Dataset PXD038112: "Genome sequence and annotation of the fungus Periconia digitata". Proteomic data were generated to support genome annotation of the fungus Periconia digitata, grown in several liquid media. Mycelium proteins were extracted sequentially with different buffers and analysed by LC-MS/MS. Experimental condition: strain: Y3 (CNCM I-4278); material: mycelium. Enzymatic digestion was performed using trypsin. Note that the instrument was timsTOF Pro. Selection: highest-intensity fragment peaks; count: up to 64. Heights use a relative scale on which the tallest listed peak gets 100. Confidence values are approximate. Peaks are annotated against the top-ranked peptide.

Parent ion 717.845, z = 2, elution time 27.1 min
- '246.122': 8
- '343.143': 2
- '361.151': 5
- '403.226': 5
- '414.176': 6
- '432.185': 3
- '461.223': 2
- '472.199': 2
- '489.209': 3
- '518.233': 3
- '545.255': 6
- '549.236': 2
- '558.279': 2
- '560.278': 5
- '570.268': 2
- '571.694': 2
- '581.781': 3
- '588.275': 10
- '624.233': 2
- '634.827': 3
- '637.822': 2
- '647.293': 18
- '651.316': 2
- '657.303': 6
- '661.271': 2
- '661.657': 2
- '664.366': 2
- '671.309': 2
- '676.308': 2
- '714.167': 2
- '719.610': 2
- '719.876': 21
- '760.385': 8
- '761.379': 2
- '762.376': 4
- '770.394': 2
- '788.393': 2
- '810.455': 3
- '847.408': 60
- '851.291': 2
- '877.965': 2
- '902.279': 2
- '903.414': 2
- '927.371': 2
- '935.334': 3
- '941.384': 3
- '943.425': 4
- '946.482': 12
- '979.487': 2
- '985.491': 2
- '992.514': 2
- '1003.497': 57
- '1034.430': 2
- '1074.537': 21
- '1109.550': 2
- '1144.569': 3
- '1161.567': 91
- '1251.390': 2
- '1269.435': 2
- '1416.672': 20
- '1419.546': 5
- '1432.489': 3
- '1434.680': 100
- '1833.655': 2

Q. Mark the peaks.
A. 403.226 -> y_3 +VER, 647.293 -> y_5 +ED, 760.385 -> y_6 +L, 847.408 -> y_7 +S, 946.482 -> y_8 +V, 1003.497 -> y_9 +G, 1074.537 -> y_10 +A, 1161.567 -> y_11 +S, 637.822 -> y_12^2 +I, 361.151 -> b_3 +C(cam)IS, 432.185 -> b_4 +A, 489.209 -> b_5 +G, 588.275 -> b_6 +V, 788.393 -> b_8 +SL, 985.491 -> y_9-H2O, 343.143 -> b_3-H2O, 414.176 -> b_4-H2O, 570.268 -> b_6-H2O, 657.303 -> b_7-H2O, 246.122 -> a_2, 560.278 -> a_6, 1434.680 -> parent

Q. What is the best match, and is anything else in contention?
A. C(cam)ISAGVSLEDVER
Match probability: 99%
Could also be: n/a

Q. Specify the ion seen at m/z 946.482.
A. The signal at m/z 946.482 corresponds to y_8, namely the last 8 residues (VSLEDVER), charge 1+.

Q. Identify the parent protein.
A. Histidine biosynthesis trifunctional protein (PDIGIT_LOCUS12493, A0A9W4XYA3), residues 364 to 376.

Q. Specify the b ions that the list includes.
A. b3, b4, b5, b6 and b8.

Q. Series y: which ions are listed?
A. y3, y5, y6, y7, y8, y9, y10, y11 and y12.